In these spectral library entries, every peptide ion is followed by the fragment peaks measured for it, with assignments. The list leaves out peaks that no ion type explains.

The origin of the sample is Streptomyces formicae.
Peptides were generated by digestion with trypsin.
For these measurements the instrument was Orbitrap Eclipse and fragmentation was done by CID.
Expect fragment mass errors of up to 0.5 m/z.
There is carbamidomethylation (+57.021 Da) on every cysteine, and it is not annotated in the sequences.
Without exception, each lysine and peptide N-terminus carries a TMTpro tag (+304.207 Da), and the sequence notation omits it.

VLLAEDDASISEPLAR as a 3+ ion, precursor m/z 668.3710
mz: 404.22, int: 3 "b1" | mz: 439.21, int: 5 "y4-NH3" | mz: 456.28, int: 76 "y4" | mz: 457.19, int: 11 "y4 isotope"
mz: 517.40, int: 3 "b2" | mz: 557.26, int: 2 "b8-H2O²⁺" | mz: 566.26, int: 43 "b8²⁺" | mz: 585.31, int: 39 "y5"
mz: 586.29, int: 8 "y5 isotope" | mz: 600.79, int: 39 "b9-H2O²⁺" | mz: 609.82, int: 39 "b9²⁺" | mz: 630.50, int: 12 "b3"
mz: 654.31, int: 3 "y6-H2O" | mz: 657.39, int: 100 "b10-H2O²⁺" | mz: 672.39, int: 34 "y6" | mz: 673.33, int: 13 "y6 isotope"
mz: 700.86, int: 8 "b11-H2O²⁺" | mz: 701.44, int: 12 "b4" | mz: 709.81, int: 44 "b11²⁺" | mz: 765.31, int: 22 "b12-H2O²⁺"
mz: 774.44, int: 3 "b12²⁺" | mz: 785.45, int: 21 "y7" | mz: 786.45, int: 7 "y7 isotope" | mz: 830.52, int: 2 "b5"
mz: 872.47, int: 21 "y8" | mz: 873.47, int: 6 "y8 isotope" | mz: 914.98, int: 8 "b15²⁺" | mz: 1131.60, int: 4 "b8"
mz: 1200.58, int: 23 "b9-H2O" | mz: 1201.61, int: 9 "b9-H2O isotope"
Chance of being right: 0.99

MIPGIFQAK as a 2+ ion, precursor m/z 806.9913
mz: 408.31, int: 6 "a1" | mz: 436.22, int: 28 "b1" | mz: 451.32, int: 18 "y1" | mz: 521.36, int: 7 "a2"
mz: 522.34, int: 13 "y2" | mz: 549.28, int: 68 "b2" | mz: 632.29, int: 5 "y3-H2O" | mz: 650.46, int: 9 "y3"
mz: 780.51, int: 10 "y4-NH3" | mz: 797.47, int: 13 "y4" | mz: 798.04, int: 13 "precursor-H2O²⁺" | mz: 1064.61, int: 100 "y7"
mz: 1065.58, int: 12 "y7 isotope" | mz: 1162.61, int: 13 "b8" | mz: 1177.71, int: 16 "y8"
Chance of being right: 0.99

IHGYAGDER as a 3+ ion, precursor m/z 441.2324
mz: 175.09, int: 4 "y1" | mz: 278.11, int: 17 "b2²⁺" | mz: 304.15, int: 54 "y2" | mz: 306.83, int: 14 "b3²⁺"
mz: 388.33, int: 25 "b4²⁺" | mz: 418.31, int: 13 "b1" | mz: 423.81, int: 18 "b5²⁺" | mz: 476.16, int: 7 "y4"
mz: 509.71, int: 100 "b7²⁺" | mz: 547.24, int: 10 "y5" | mz: 548.29, int: 2 "y5 isotope" | mz: 555.28, int: 5 "b2"
mz: 574.28, int: 4 "b8²⁺" | mz: 710.33, int: 6 "y6" | mz: 767.37, int: 11 "y7" | mz: 768.27, int: 3 "y7 isotope"
Chance of being right: 0.99